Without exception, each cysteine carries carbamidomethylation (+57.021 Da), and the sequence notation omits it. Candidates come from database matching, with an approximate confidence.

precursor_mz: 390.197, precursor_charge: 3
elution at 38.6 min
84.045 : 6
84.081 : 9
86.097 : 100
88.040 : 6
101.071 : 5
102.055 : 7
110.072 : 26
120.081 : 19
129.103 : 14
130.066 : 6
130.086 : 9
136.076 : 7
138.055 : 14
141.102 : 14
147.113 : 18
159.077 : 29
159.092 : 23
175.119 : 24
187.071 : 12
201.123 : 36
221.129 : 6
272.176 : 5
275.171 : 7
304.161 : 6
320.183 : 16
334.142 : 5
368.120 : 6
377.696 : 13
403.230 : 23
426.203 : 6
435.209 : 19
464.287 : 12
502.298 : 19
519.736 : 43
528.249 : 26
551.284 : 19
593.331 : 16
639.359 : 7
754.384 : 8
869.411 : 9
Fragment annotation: none made
Suggested sequence: no peptide assigned

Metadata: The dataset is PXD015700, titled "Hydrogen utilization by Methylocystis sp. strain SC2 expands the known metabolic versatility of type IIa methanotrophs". Species: Methylocystis hydrogenophila. Conditions of this sample: strain: SC2; material: cells. The proteins had been digested by trypsin. Data were collected on Q Exactive.